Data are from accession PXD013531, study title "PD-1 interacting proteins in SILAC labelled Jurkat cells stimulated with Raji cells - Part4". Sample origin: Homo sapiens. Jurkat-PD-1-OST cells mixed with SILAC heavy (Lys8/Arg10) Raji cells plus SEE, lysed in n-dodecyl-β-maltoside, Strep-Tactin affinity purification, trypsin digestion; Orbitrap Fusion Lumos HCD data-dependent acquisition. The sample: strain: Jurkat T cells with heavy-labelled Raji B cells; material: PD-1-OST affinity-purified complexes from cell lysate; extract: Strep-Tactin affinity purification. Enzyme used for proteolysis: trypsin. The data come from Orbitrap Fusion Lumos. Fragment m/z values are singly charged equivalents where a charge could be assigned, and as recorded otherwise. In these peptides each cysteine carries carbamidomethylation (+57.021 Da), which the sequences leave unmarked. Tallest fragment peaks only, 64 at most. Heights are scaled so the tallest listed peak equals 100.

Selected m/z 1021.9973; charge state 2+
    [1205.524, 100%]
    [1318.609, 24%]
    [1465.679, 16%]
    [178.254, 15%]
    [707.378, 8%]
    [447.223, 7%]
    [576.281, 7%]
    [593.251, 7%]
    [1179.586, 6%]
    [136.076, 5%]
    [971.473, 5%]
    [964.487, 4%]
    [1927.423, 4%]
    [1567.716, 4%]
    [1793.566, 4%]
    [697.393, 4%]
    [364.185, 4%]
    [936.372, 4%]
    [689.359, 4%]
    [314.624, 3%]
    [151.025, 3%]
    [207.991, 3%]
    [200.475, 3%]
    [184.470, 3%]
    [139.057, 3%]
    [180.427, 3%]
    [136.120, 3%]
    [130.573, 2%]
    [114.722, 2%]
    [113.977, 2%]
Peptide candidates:
1. ISYLTFLPSADEIYDCK(+8) (prob. 0.90)
Modifications: a heavy SILAC label on K17
Molecular formula: C87[13C]6H139N17[15N]2O30S
Precursor error: +0.1 ppm
Matched intensity: 63%
Bond coverage: 5 of 16
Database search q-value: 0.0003
Protein match: HLA class II histocompatibility antigen, DQ alpha 2 chain (HLA-DQA2, P01906)
Location: 174-190
Species: Homo sapiens
Order taken from the database: I1-Y3, L4-T5, P8-I13, Y14-K17
Fragment annotation:
imm Y: 136.076
b3: 364.185
y4: 593.251
b6-H2O: 707.378
y10: 1205.524
y11: 1318.609
y12: 1465.679